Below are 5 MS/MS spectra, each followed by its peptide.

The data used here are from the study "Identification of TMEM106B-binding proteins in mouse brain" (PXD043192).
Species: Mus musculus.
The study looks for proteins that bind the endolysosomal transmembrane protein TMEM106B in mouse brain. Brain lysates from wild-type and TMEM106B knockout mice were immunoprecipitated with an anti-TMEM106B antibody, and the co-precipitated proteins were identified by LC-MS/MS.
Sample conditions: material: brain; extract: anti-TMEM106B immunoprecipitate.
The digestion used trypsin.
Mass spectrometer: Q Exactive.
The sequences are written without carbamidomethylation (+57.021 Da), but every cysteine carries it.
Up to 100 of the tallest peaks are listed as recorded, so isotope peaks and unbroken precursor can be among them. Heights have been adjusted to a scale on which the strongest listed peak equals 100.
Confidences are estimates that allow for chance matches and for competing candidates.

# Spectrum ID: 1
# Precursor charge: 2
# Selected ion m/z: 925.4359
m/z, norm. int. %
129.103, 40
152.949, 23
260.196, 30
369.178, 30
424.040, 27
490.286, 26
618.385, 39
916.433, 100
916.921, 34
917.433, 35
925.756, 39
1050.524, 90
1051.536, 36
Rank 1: [Gln->pyro-Glu]-QKEESSQSSEEKTELK
Estimated probability: 0.90
Protein: Ankyrin-2 (Ank2, Q8C8R3); Neutral mass: 1848.857 Da
Labelled peaks: 129.103 (y1-H2O) | 260.196 (y2) | 369.178 (b3) | 490.286 (y4) | 618.385 (y5) | 916.433 (prec-H2O^2+) | 916.921 (prec-NH3^2+) | 1050.524 (y9) | 1051.536 (y9 isotope)

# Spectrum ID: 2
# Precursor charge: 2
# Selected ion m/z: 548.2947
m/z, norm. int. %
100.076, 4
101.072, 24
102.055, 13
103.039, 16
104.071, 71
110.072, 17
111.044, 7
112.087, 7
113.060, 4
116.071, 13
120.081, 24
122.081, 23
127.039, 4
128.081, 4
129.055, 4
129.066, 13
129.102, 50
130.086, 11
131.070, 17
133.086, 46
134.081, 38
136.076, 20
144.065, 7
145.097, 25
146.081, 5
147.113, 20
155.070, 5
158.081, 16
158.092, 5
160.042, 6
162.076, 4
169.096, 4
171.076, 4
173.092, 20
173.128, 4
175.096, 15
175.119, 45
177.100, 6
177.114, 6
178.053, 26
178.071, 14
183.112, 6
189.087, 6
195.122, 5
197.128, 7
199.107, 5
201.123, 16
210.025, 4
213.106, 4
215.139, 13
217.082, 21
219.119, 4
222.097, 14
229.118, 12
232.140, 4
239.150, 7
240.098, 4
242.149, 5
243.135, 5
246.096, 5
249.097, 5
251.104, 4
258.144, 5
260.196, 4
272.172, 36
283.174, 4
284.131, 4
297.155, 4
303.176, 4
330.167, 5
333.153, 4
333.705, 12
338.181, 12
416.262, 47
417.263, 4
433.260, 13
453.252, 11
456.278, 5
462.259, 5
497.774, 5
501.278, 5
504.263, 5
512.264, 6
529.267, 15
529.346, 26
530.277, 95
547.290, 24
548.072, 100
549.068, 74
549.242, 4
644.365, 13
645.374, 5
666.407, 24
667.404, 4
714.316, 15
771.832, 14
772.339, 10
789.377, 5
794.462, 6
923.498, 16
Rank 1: TAEQHLGLAR
Estimated probability: 0.90
Protein: Spectrin beta chain (Sptbn4, Q8VIE5); Neutral mass: 1094.575 Da
Labelled peaks: 101.072 (imm(Q)) | 102.055 (imm(E)) | 110.072 (imm(H)) | 112.087 (imm(R-NH3)) | 145.097 (a2) | 158.092 (y1-NH3) | 173.092 (b2) | 175.119 (y1) | 242.149 (internal GLA) | 284.131 (b5^2+) | 333.705 (y6^2+) | 416.262 (y4) | 417.263 (y4 isotope) | 453.252 (y8-H2O^2+) | 462.259 (y8^2+) | 497.774 (y9^2+) | 529.346 (y5) | 666.407 (y6) | 794.462 (y7) | 923.498 (y8)

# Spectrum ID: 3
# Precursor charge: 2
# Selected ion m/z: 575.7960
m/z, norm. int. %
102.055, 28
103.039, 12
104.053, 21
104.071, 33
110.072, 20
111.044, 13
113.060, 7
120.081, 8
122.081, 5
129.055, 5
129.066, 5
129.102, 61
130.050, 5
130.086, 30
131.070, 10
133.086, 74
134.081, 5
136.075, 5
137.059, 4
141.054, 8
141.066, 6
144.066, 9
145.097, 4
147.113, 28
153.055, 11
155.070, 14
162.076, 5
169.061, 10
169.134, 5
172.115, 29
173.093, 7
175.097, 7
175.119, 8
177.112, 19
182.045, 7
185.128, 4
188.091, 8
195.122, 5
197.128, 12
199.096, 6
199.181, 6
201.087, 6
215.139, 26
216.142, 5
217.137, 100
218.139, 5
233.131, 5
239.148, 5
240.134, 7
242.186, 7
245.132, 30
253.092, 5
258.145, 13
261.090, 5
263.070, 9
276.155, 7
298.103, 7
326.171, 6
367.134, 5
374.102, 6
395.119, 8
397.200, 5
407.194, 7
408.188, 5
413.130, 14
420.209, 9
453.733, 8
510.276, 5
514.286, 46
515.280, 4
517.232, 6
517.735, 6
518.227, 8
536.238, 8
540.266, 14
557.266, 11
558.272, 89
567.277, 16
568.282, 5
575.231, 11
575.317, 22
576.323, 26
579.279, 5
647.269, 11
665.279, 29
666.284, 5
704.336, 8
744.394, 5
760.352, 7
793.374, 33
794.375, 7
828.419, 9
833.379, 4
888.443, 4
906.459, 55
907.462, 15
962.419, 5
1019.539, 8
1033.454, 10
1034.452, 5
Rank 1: MILKEEMEK
Estimated probability: 0.99
Protein: Dematin (Dmtn, Q9WV69); Neutral mass: 1149.577 Da
Labelled peaks: 102.055 (imm(E)) | 104.053 (imm(M)) | 129.102 (y1-H2O) | 130.086 (y1-NH3) | 147.113 (y1) | 217.137 (a2) | 218.139 (a2 isotope) | 245.132 (b2) | 258.145 (y2-H2O) | 276.155 (y2) | 407.194 (y3) | 453.733 (y7^2+) | 510.276 (y8^2+) | 518.227 (y4-H2O) | 536.238 (y4) | 567.277 (prec-NH3^2+) | 647.269 (y5-H2O) | 665.279 (y5) | 666.284 (y5 isotope) | 744.394 (b6) | 793.374 (y6) | 794.375 (y6 isotope) | 888.443 (y7-H2O) | 906.459 (y7) | 907.462 (y7 isotope) | 1019.539 (y8)

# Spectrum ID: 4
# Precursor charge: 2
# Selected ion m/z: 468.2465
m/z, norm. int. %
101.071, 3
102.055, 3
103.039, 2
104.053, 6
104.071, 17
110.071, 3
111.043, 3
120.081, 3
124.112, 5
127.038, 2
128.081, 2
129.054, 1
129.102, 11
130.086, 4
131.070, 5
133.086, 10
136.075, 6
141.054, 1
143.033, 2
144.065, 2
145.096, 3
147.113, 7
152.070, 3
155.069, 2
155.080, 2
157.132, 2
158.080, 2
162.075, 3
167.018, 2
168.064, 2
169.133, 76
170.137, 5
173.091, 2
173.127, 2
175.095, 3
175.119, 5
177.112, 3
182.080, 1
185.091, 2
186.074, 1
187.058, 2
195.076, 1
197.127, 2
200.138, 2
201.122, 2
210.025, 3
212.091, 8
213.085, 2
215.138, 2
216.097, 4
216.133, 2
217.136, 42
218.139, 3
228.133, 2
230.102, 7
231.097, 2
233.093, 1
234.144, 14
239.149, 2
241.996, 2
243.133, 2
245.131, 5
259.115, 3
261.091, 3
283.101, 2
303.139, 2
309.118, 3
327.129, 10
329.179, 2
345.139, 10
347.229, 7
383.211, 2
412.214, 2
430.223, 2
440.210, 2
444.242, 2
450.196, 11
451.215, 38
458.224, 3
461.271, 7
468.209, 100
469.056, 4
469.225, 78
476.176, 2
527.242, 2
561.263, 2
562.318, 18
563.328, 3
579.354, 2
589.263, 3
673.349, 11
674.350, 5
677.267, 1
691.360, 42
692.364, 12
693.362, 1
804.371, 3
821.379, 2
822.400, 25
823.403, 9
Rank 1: LMETNLSK
Estimated probability: 0.99
Protein: Nuclear receptor-interacting protein 3 (Nrip3, Q9JJR9); Neutral mass: 934.478 Da
Labelled peaks: 102.055 (imm(E)) | 104.053 (imm(M)) | 129.102 (y1-H2O) | 130.086 (y1-NH3) | 147.113 (y1) | 216.133 (y2-H2O) | 217.136 (a2) | 218.139 (a2 isotope) | 234.144 (y2) | 245.131 (b2) | 327.129 (internal ETN-H2O) | 329.179 (internal TNL) | 345.139 (internal ETN) | 347.229 (y3) | 444.242 (y4-NH3) | 458.224 (internal ETNL) | 461.271 (y4) | 562.318 (y5) | 589.263 (b5) | 673.349 (y6-H2O) | 674.350 (y6-H2O isotope) | 691.360 (y6) | 692.364 (y6 isotope) | 693.362 (y6 2nd isotope) | 822.400 (y7) | 823.403 (y7 isotope)

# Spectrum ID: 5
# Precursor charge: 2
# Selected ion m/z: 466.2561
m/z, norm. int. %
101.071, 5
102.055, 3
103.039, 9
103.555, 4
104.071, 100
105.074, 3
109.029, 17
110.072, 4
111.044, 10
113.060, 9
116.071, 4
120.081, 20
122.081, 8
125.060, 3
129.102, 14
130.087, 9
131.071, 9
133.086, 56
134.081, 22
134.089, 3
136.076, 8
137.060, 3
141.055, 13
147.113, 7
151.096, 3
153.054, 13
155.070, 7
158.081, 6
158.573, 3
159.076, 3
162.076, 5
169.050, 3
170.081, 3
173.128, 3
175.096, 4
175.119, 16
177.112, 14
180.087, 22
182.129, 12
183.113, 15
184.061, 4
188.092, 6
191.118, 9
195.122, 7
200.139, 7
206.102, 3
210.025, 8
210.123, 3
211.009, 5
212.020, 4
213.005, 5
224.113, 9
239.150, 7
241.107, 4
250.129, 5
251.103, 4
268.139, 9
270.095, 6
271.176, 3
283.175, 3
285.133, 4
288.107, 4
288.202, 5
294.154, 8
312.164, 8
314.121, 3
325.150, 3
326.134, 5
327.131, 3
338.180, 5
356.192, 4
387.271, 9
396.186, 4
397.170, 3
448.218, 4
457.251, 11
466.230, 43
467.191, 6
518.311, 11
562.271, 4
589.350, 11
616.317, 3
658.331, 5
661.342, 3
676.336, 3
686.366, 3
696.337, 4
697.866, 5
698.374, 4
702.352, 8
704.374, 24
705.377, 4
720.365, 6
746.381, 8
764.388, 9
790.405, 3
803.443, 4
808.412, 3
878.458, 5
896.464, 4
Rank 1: QVDAMVLR
Estimated probability: 0.99
Protein: PNMA family member 8B (Pnma8b, G3X9N3); Neutral mass: 930.498 Da
Labelled peaks: 101.071 (a1) | 175.119 (y1) | 200.139 (a2) | 210.123 (b2-H2O) | 271.176 (y2-NH3) | 288.202 (y2) | 325.150 (b3-H2O) | 326.134 (b3-NH3) | 387.271 (y3) | 396.186 (b4-H2O) | 397.170 (b4-NH3) | 457.251 (prec-H2O^2+) | 518.311 (y4) | 589.350 (y5) | 686.366 (y6-H2O) | 704.374 (y6) | 705.377 (y6 isotope) | 803.443 (y7)